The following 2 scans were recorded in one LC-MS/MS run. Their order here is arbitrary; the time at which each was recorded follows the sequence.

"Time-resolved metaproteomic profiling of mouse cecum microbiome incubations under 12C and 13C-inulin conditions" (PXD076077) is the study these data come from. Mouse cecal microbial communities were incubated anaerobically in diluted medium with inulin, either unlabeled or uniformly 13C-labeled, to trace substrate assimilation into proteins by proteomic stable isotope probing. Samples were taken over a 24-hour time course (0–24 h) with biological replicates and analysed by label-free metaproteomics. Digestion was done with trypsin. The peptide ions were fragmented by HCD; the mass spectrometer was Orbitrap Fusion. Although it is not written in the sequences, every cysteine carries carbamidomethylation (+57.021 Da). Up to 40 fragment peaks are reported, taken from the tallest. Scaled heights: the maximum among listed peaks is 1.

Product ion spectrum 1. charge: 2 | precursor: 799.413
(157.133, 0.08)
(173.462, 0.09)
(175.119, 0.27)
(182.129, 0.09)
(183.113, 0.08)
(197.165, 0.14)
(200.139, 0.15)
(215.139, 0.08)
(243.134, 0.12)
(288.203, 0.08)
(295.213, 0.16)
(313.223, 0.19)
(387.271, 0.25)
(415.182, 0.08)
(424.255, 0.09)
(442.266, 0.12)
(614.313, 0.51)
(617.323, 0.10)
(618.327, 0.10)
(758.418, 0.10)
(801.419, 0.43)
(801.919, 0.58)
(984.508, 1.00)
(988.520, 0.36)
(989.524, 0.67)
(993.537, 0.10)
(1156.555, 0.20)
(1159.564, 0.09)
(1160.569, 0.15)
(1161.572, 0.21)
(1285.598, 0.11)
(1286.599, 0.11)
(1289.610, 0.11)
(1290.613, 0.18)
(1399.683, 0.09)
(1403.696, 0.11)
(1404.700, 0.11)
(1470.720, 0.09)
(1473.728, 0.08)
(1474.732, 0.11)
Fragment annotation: {"175.119": "y1 +R", "288.203": "y2 +I", "387.271": "y3 +V", "758.418": "y6 +QQD", "984.508": "y8 +PE", "1156.555": "y10 +GD", "1285.598": "y11 +E", "200.139": "b2 +KA", "313.223": "b3 +L", "442.266": "b4 +E", "614.313": "b6 +GD", "182.129": "b2-H2O", "183.113": "b2-NH3", "295.213": "b3-H2O", "424.255": "b4-H2O", "215.139": "int LE-CO", "243.134": "int LE", "415.182": "int LEGD", "1286.599": "y11 13C"}
Suggested sequence: KALEGDPEQQDVIR (prob. 0.99)
Elution time: 19.0 minutes

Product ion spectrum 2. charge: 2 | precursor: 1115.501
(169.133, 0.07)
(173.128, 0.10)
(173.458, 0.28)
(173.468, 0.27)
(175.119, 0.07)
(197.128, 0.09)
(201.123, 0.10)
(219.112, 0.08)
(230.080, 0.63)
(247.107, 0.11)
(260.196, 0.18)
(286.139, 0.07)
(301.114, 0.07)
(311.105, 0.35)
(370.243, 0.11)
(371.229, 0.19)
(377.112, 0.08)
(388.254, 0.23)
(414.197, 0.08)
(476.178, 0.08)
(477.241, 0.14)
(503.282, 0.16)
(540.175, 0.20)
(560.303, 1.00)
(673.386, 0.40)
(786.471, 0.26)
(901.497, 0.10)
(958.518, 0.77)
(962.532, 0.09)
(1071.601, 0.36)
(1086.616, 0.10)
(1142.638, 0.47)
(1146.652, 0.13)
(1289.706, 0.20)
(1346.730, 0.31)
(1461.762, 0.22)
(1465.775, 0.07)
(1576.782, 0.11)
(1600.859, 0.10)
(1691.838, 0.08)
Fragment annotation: {"260.196": "y2 +LK", "388.254": "y3 +Q", "503.282": "y4 +D", "560.303": "y5 +G", "673.386": "y6 +I", "786.471": "y7 +I", "901.497": "y8 +D", "958.518": "y9 +G", "1071.601": "y10 +L", "1142.638": "y11 +A", "1289.706": "y12 +F", "1346.730": "y13 +G", "1461.762": "y14 +N[+0.9840]", "1576.782": "y15 +D", "311.105": "b2 +YM[+15.9949]", "540.175": "b4 +ND", "370.243": "y3-H2O", "371.229": "y3-NH3", "247.107": "b2-CH4SO", "476.178": "b4-CH4SO", "219.112": "int FA", "286.139": "int LGD", "301.114": "int GDQ", "377.112": "int M[+15.9949]ND", "414.197": "int IGDQ"}
Suggested sequence: YM[+15.9949]NDNDN[+0.9840]GFALGDIIGDQLK (prob. 0.99)
Elution time: 74.6 minutes